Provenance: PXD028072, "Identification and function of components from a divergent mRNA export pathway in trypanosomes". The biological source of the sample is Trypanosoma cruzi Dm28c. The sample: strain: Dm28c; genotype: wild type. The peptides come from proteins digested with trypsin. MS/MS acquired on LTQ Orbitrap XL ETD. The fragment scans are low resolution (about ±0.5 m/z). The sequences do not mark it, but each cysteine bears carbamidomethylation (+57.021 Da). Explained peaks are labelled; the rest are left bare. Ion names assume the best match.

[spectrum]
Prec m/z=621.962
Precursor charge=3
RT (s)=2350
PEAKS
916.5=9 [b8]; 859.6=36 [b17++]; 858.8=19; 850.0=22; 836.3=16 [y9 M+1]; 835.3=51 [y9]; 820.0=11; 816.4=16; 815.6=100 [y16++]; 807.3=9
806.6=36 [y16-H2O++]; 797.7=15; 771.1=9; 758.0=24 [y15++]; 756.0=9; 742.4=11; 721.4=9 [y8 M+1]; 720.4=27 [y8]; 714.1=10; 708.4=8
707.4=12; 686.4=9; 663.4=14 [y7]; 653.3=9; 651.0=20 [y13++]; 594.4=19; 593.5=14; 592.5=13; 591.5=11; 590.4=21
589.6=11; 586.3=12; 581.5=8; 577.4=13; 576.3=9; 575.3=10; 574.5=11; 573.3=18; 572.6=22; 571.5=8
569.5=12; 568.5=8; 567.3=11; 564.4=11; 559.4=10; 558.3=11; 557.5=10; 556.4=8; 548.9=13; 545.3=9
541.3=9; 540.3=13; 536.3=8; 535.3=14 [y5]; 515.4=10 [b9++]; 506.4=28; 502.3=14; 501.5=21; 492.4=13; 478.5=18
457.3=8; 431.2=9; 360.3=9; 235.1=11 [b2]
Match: FSDTLNHTIDGGATDATK
Chance of being right: 99%
Modifications: none
Formula: C78H122N22O31
Calculated mass: 1862.8646 Da
Intensity explained: 38%
Bonds covered: 9 of 17
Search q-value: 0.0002
Protein match: Dynamin (TCDM_00247, V5DTS8)
Residues: 333-350
Protein's organism: Trypanosoma cruzi
Precursor neutral mass: 1862.864 Da
Residues whose order the peaks leave open: F1-S2, T4-L5, N6-T8, G12-A13, T14-T17